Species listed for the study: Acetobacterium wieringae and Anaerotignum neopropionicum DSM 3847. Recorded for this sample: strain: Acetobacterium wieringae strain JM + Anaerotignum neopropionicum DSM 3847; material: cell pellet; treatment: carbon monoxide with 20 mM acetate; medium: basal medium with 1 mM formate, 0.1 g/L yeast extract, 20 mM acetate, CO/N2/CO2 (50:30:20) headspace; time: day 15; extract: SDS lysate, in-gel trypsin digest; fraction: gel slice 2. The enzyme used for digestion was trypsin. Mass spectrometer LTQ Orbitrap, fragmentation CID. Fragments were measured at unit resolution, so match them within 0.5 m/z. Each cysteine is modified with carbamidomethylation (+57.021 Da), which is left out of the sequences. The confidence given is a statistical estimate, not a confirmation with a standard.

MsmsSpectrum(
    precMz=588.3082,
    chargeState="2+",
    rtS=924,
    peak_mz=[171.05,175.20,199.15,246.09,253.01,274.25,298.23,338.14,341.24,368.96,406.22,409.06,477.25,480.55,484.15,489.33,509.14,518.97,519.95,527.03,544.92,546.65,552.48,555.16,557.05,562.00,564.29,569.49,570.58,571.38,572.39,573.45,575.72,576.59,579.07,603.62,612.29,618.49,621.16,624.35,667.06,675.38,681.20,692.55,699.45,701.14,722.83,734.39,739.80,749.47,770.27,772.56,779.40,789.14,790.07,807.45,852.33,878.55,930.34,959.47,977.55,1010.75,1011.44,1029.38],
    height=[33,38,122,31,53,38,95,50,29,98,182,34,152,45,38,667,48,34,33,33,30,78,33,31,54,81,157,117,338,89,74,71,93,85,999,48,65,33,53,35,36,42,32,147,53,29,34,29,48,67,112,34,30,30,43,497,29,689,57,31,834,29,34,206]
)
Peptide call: VVVADQSACVK
Estimated probability: 99%
Theoretical neutral mass: 1174.6016 Da | Precursor error: +0.2 ppm | Observed mass: 1174.602 Da | Residues the ladder does not order: none
Matched peaks: 579.07 parent-18^2 | 977.55 y9 | 878.55 y8 | 489.33 y9^2 | 807.45 y7 | 1029.38 b10 | 406.22 y3 | 564.29 y5 | 477.25 y4 | 692.55 y6 | 199.15 b2 | 770.27 b8 | 368.96 b4 | 298.23 b3 | 612.29 b6 | 930.34 b9 | 699.45 b7 | 675.38 y6-17 | 484.15 b5 | 1011.44 b10-18 | 171.05 a2 | 246.09 y2 | 959.47 y9-18 | 341.24 a4